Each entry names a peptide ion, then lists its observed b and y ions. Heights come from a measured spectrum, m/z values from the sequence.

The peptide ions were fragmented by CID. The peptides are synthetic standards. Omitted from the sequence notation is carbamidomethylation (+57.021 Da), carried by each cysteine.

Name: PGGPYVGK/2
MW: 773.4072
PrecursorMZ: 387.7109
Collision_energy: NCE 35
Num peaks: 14
147.113 50 y1
155.081 150 b2
204.134 220 y2
212.103 80 b3
303.203 80 y3
309.156 10 b4
310.674 20 y6(2+)
466.266 20 y4
472.219 130 b5
563.319 110 y5
571.287 280 b6
620.340 519 y6
628.309 70 b7
677.362 999 y7

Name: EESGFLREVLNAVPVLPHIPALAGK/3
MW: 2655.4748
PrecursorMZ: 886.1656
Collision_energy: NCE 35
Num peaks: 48
403.748 20 y8(2+)
452.274 70 y9(2+)
508.816 30 y10(2+)
556.345 120 y6
558.350 20 y11(2+)
580.801 10 b10(2+)
606.877 420 y12(2+)
637.822 50 b11(2+)
656.411 40 y13(2+)
669.429 40 y7
673.341 310 b12(2+)
691.930 30 y14(2+)
722.875 120 b13(2+)
748.951 20 y15(2+)
771.402 50 b14(2+)
805.493 20 y16(2+)
806.488 40 y8
819.400 50 b7
820.936 50 b15(2+)
855.027 30 y17(2+)
877.478 40 b16(2+)
903.541 430 y9
919.549 10 y18(2+)
948.442 40 b8
994.534 30 b18(2+)
997.599 20 y19(2+)
1016.625 80 y10
1047.510 50 b9
1051.076 70 b19(2+)
1054.141 30 y20(2+)
1099.602 20 b20(2+)
1115.693 50 y11
1127.675 10 y21(2+)
1135.121 20 b21(2+)
1156.186 10 y22(2+)
1160.595 40 b10
1191.663 30 b22(2+)
1199.702 40 y23(2+)
1212.746 999 y12
1227.181 60 b23(2+)
1255.692 40 b24(2+)
1264.223 20 y24(2+)
1274.638 20 b11
1311.815 20 y13
1345.675 70 b12
1444.743 380 b13
1640.864 20 b15
1753.948 30 b16

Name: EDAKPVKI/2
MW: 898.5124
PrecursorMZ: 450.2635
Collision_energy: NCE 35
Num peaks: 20
132.102 136 y1
228.663 45 y4(2+)
245.077 148 b2
260.197 295 y2
271.134 23 b5(2+)
292.710 91 y5(2+)
316.114 68 b3
320.669 23 b6(2+)
328.229 999 y6(2+)
359.265 91 y3
384.716 806 b7(2+)
385.742 477 y7(2+)
444.209 79 b4
456.318 613 y4
541.262 34 b5
584.413 159 y5
640.330 238 b6
655.450 443 y6
768.425 454 b7
770.477 45 y7